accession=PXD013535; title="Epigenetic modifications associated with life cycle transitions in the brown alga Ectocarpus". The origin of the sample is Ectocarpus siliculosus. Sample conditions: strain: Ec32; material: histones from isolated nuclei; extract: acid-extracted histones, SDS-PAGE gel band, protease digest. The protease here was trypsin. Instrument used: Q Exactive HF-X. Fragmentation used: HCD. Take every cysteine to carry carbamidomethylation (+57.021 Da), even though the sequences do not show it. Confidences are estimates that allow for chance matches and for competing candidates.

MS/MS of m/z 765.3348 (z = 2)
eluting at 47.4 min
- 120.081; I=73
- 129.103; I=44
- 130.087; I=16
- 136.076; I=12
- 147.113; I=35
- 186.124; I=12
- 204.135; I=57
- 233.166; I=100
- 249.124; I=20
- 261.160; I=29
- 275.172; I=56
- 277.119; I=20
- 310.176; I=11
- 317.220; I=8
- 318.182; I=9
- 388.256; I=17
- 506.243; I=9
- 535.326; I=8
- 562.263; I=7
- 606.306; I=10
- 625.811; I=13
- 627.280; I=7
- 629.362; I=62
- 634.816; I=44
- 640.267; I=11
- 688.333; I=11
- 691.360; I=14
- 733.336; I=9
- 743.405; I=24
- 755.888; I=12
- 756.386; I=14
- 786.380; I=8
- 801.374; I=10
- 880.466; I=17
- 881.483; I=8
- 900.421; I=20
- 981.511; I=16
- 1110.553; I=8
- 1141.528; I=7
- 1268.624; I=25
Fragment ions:
Imm-F: 120.08
y1-H2O+: 129.10
y1-NH3+: 130.09
Imm-Y: 136.08
y1+: 147.11
a2+: 249.12
b2+: 277.12
y2+: 310.18
y9++: 627.28
precursor-CH4SO++: 733.34
Candidate: FEFDKYM[Oxidation]NEYK
Match confidence: strong, 90%
Chemical formula: C71H96N14O22S; Matched intensity: 28%; Protein's organism: Ectocarpus siliculosus; Measured neutral mass: 1528.655 Da; Residues whose order the peaks leave open: F1-E2, F3-E9